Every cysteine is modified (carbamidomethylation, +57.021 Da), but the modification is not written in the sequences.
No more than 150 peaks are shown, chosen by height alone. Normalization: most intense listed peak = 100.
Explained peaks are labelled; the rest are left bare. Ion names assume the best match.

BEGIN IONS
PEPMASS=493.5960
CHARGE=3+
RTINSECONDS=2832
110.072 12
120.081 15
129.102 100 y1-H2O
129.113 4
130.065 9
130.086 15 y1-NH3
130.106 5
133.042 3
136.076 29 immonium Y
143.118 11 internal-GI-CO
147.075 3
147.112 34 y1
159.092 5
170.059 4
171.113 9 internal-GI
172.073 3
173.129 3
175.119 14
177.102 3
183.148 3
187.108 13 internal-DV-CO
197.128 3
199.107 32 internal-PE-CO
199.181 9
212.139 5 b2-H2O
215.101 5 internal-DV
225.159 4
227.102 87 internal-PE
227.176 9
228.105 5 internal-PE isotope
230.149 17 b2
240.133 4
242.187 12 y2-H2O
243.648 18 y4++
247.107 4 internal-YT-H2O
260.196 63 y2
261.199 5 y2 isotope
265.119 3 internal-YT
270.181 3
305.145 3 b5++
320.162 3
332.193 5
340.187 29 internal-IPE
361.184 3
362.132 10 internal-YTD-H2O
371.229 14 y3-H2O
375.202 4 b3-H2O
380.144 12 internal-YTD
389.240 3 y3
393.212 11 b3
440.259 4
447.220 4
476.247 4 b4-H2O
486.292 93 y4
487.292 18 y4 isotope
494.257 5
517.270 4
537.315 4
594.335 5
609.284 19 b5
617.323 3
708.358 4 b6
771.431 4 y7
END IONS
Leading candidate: TKYTDVDGIPELK
Probability correct: 99%
Precursor mass error: -0.2 ppm
Share of listed intensity explained: 82%
Backbone bonds with an ion: 8 of 12
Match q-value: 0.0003
Observed mass: 1477.766 Da

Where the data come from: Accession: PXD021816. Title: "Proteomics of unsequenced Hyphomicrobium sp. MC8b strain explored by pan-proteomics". Origin (species): Hyphomicrobium sp. MC8b. Conditions of this sample: strain: MC8b; material: cells; medium: mineral minimal medium; time: exponential phase; genome: PRJEB40967. Proteins were proteolysed with trypsin. What were the spectra measured on? Q Exactive HF.